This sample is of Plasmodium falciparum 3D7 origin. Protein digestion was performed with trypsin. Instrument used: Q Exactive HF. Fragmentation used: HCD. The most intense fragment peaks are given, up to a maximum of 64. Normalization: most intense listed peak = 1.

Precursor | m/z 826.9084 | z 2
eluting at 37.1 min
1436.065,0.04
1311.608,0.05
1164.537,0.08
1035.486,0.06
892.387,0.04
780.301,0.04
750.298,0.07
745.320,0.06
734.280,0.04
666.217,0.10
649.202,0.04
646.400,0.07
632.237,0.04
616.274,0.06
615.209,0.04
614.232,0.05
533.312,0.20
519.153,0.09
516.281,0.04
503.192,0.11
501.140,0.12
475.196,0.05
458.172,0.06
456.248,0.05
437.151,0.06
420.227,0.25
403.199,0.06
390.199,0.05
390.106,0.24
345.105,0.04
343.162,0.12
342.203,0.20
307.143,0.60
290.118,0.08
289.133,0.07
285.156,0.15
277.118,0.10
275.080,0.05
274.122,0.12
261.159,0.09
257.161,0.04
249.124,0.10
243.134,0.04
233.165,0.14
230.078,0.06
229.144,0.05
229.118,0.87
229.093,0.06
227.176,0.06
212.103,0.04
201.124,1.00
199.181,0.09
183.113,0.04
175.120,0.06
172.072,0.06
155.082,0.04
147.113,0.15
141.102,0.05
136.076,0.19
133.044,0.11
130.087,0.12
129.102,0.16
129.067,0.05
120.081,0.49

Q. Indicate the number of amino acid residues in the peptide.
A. Its length is 13 residues.

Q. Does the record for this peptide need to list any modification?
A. Yes (carbamidomethylation on C6 and carbamidomethylation on C12).

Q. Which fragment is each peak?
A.
ion	m/z
a(2)	201.124
b(2)	229.118
y(2)	307.143
imm. F	120.081
y(3)	420.227
int C(cam)ND	390.106
y(4)	533.312
b(3)	342.203
y(1)-H2O	129.102
y(1)	147.113
int IF-CO	233.165
y(1)-NH3	130.087
int NDI	343.162
int IC(cam)	274.122
imm. C(cam)	133.044
int C(cam)NDI	503.192
int FE	277.118
int FE-CO	249.124
int EC(cam)ND	519.153
int IF	261.159
int LI-CO	199.181
y(2)-NH3	290.118
y(9)	1164.537
y(5)	646.400
y(2)-H2O	289.133
int FEC(cam)	437.151
int LI	227.176
y(3)-NH3	403.199
int ND	230.078
y(10)	1311.608
int C(cam)N	275.080
int NDIL	456.248
y(4)-NH3	516.281
b(7)	892.387

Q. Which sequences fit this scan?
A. DLIFEC(cam)NDILIC(cam)K (prob. 0.99)

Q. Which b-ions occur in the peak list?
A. b2, b3 and b7.

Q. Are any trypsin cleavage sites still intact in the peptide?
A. There are none.

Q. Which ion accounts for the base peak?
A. m/z 201.124 is a(2): the first 2 residues (DL), charge 1+, minus CO.